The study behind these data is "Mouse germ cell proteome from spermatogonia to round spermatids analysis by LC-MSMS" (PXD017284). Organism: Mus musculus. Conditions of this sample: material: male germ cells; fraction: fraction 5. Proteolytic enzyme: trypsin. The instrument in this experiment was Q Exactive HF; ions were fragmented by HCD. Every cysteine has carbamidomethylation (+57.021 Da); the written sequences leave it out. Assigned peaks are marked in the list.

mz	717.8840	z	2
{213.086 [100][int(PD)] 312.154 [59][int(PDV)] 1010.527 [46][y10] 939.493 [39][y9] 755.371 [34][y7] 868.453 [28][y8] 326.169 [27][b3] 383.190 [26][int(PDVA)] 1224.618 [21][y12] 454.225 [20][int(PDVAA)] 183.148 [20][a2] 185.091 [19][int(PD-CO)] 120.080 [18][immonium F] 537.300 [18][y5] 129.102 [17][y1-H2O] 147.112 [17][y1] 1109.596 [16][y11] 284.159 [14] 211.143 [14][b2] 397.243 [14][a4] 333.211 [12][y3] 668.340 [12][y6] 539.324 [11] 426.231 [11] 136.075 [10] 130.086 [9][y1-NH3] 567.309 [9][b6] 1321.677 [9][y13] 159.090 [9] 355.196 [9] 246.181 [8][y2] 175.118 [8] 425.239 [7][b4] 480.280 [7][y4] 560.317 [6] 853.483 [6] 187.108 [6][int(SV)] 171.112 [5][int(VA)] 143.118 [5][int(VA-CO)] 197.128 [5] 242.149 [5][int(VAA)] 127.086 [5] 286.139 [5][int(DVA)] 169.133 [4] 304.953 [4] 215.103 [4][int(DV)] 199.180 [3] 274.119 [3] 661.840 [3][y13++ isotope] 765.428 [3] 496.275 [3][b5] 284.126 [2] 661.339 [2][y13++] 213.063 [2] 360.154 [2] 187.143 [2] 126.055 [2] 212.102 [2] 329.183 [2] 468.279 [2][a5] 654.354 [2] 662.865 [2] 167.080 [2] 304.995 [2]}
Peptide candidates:
* IPDVAALSMGFSVK 99%
Modifications: none
Elemental formula: C65H107N15O19S
Error: -3.8 ppm
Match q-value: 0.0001
Protein match: Renin receptor (Atp6ap2, Q9CYN9)
Taxon: Mus musculus
Precursor neutral mass: 1433.753 Da